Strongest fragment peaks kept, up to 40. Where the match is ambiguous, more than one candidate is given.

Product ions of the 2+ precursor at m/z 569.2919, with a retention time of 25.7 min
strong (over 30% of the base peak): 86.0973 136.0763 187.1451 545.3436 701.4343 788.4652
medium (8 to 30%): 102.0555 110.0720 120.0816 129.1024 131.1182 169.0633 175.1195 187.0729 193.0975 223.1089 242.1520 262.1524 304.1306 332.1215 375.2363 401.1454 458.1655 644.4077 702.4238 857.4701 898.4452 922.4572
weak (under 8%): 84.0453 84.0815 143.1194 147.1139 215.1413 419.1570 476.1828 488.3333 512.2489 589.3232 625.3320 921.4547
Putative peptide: EEILM[Oxidation]LM[Oxidation]AR [tentative]
Observed mass: 1136.569 Da
Fragment assignments:
175.1195 → y_1
102.0555 → a_1
84.0453 → imm E-H2O
86.0973 → imm L/I

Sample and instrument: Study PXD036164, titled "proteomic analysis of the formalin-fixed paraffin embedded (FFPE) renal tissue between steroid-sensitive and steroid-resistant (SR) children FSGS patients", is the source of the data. This one is from Homo sapiens. Experimental condition: material: kidney biopsy, formalin-fixed paraffin-embedded; clinical group: focal segmental glomerulosclerosis (children). Digestion enzyme: trypsin. The fragmentation method was HCD, and the measurements were made on Q Exactive HF.